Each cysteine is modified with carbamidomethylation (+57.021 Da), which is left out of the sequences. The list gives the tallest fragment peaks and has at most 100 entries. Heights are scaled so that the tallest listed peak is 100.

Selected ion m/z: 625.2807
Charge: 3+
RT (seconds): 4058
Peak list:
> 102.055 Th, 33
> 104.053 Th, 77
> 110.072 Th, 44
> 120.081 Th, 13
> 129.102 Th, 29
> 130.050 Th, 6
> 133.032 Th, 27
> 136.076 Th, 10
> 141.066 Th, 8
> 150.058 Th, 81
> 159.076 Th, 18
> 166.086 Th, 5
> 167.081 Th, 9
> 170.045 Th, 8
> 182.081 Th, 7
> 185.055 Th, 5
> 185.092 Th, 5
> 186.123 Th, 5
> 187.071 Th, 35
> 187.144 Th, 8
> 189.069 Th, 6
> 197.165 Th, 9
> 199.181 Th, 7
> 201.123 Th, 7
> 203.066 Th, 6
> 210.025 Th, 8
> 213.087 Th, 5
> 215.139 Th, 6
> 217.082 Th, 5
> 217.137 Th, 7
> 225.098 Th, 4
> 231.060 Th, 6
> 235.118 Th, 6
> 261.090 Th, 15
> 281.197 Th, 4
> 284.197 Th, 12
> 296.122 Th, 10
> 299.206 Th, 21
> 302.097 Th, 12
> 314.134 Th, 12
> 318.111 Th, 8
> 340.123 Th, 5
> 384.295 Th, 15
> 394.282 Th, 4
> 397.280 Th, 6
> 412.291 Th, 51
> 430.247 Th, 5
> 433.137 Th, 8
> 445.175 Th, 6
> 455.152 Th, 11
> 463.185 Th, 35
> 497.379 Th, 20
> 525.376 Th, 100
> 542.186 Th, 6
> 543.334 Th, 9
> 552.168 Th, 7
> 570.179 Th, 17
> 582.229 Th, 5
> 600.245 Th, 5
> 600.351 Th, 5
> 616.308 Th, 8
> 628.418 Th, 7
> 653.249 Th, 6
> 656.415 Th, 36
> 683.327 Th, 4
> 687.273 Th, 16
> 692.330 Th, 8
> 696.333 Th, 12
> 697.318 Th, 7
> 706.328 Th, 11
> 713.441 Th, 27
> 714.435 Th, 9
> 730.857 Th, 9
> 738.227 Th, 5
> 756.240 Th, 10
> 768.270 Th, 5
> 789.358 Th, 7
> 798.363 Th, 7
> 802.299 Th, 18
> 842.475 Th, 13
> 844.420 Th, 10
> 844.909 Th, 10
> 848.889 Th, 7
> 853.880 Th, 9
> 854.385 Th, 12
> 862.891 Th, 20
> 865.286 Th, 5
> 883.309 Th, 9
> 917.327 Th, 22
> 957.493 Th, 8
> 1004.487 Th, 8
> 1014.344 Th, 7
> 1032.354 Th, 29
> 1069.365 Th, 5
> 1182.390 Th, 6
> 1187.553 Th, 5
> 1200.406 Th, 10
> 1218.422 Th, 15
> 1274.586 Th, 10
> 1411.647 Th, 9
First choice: KGIIIMGEDDDSHPSEM [99%]
Modified residues: none
Calculated monoisotopic mass: 1872.8234 Da
Intensity explained: 74%
Backbone bonds with an ion: 14 of 16
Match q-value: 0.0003
Specificity: one end was not made by the enzyme
Residues whose order the peaks leave open: K1-G2, P14-S15
Assigned peaks:
- 102.055: immonium E
- 104.053: immonium M
- 110.072: immonium H
- 150.058: y1
- 159.076: int. GE-CO
- 167.081: int. PS-H2O
- 185.055: int. DS-H2O
- 185.092: int. PS
- 186.123: b2
- 187.071: int. GE
- 189.069: int. MG
- 203.066: int. DS
- 217.082: int. SE
- 225.098: int. SH
- 231.060: int. DD
- 235.118: int. HP
- 261.090: y2-H2O
- 281.197: b3-H2O
- 284.197: int. GII
- 296.122: int. PSE-H2O
- 299.206: b3
- 302.097: int. GED
- 314.134: int. PSE
- 318.111: int. MGE
- 340.123: int. DSH
- 384.295: a4
- 394.282: b4-H2O
- 397.280: int. GIII
- 412.291: b4
- 433.137: int. MGED
- 445.175: y4-H2O
- 455.152: int. DDSH
- 463.185: y4
- 497.379: a5
- 525.376: b5
- 582.229: y5-H2O
- 600.245: y5
- 628.418: a6
- 656.415: b6
- 687.273: y6
- 697.318: b13-H2O++
- 706.328: b13++
- 713.441: b7
- 789.358: b15-H2O++
- 798.363: b15++
- 802.299: y7
- 842.475: b8
- 853.880: b16-H2O++
- 854.385: b16-NH3++
- 862.891: b16++
- 917.327: y8
- 957.493: b9
- 1014.344: y9-H2O
- 1032.354: y9
- 1187.553: b11
- 1200.406: y11-H2O
- 1218.422: y11
- 1274.586: b12
- 1411.647: b13

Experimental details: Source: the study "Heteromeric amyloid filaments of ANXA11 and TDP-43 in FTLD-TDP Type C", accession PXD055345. The specimen is from Homo sapiens. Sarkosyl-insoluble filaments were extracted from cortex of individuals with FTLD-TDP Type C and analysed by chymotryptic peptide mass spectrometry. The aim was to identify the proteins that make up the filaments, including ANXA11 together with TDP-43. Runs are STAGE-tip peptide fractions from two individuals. Recorded for this sample: material: prefrontal cortex, sarkosyl-insoluble filament extract; clinical group: FTLD-TDP type C; extract: sarkosyl-insoluble, chymotrypsin digest; fraction: 1. Digest: chymotrypsin. Data were collected with HCD fragmentation on Q Exactive Plus.